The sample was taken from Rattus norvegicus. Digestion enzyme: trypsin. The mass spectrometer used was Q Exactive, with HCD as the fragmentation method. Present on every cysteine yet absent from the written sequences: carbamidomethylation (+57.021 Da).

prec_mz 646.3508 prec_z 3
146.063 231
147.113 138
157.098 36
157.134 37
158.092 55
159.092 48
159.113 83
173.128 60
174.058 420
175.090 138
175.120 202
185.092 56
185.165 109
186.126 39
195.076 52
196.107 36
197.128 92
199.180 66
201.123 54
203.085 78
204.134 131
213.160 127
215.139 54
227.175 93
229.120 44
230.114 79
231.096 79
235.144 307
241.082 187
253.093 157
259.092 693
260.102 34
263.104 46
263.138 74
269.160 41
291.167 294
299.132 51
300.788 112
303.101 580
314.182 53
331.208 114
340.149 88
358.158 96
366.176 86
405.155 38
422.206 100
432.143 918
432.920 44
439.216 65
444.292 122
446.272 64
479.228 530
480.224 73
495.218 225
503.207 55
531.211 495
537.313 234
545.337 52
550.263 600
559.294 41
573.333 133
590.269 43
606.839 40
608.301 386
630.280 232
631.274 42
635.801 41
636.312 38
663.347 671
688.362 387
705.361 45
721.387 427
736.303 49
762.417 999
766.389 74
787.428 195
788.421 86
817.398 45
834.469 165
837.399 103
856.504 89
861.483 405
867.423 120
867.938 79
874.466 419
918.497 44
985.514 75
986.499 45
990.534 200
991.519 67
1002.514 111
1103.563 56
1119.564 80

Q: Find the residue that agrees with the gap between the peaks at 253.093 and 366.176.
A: Gap of 113.083 observed, consistent with residue mass 113.084 for leucine or isoleucine (L/I).

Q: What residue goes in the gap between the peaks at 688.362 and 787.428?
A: Measured gap 99.066 versus residue mass 99.068: a match to valine (V).

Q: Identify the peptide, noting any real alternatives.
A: DHLELILTQSVDEIGVR - confident

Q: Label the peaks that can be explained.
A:
mz,ion
175.12,y1
331.21,y3
444.29,y4
573.33,y5
688.36,y6
787.43,y7
874.47,y8
1002.51,y9
1103.56,y10
253.09,b2
366.18,b3
495.22,b4
608.30,b5
721.39,b6
834.47,b7
158.09,y1-NH3
314.18,y3-NH3
340.15,int DEI-H2O
358.16,int DEI

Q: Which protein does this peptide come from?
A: Large ribosomal subunit protein bL9m (Mrpl9, Q641X9), residues 89 to 105; it is shared, with other genes numbering 4.